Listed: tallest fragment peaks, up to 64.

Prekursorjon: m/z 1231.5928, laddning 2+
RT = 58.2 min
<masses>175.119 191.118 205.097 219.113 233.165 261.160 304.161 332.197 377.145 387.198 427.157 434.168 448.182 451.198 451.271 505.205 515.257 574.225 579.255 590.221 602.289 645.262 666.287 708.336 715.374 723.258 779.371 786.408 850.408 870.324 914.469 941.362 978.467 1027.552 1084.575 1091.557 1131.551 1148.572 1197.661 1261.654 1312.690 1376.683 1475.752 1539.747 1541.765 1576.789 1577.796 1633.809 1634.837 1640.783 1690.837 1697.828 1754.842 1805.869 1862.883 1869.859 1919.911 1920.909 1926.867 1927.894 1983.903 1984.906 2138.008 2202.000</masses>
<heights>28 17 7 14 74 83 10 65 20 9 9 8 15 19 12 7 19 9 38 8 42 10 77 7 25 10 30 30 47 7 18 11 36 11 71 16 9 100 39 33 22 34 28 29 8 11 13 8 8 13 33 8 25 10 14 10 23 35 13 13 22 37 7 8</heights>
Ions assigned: y1+ at 175.12, int AF-CO at 191.12, int FG at 205.10, int AF at 219.11, a2+ at 233.17, b2+ at 261.16, y2+ at 304.16, b3+ at 332.20, int FGGD at 377.15, y3-CH4SO+ at 387.20, y3-NH3+ at 434.17, y3+ at 451.20, y4-NH3+ at 505.21, y5-CH4SO+ at 515.26, y5+ at 579.26, y6-CH4SO+ at 602.29, y6+ at 666.29, b7+ at 708.34, y7-CH4SO+ at 715.37, y7+ at 779.37, y8-CH4SO+ at 786.41, y8+ at 850.41, y9-CH4SO+ at 914.47, y9+ at 978.47, y10-CH4SO+ at 1027.55, y11-CH4SO+ at 1084.58, y10+ at 1091.56, y11-NH3+ at 1131.55, y11+ at 1148.57, y12-CH4SO+ at 1197.66, y12+ at 1261.65, y13-CH4SO+ at 1312.69, y13+ at 1376.68, y14-CH4SO+ at 1475.75, y14+ at 1539.75, y15-CH4SO+ at 1576.79, y15-CH4SO+ isotope at 1577.80, y16-CH4SO+ at 1633.81, y15+ at 1640.78, y17-CH4SO+ at 1690.84, y16+ at 1697.83, y17+ at 1754.84, y18-CH4SO+ at 1805.87, y19-CH4SO+ at 1862.88, y18+ at 1869.86, y20-CH4SO+ at 1919.91, y20-CH4SO+ isotope at 1920.91, y20+ at 1983.90, y20+ isotope at 1984.91, y22-CH4SO+ at 2138.01, y22+ at 2202.00
First choice: FIAFGGDGGTYDIGLQALSGAM[Oxidation]ER (99%)
PTMs: oxidation on M22; Precursor mass error: +5.1 ppm; Intensity explained: 91%; Bonds covered: 20 of 23; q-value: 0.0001; Taxon: Acetivibrio thermocellus

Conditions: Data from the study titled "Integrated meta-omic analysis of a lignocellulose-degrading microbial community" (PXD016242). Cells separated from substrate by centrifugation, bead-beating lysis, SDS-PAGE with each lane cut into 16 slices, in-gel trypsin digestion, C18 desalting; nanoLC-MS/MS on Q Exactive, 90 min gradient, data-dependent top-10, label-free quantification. For digestion, trypsin was used. These are HCD spectra acquired on Q Exactive.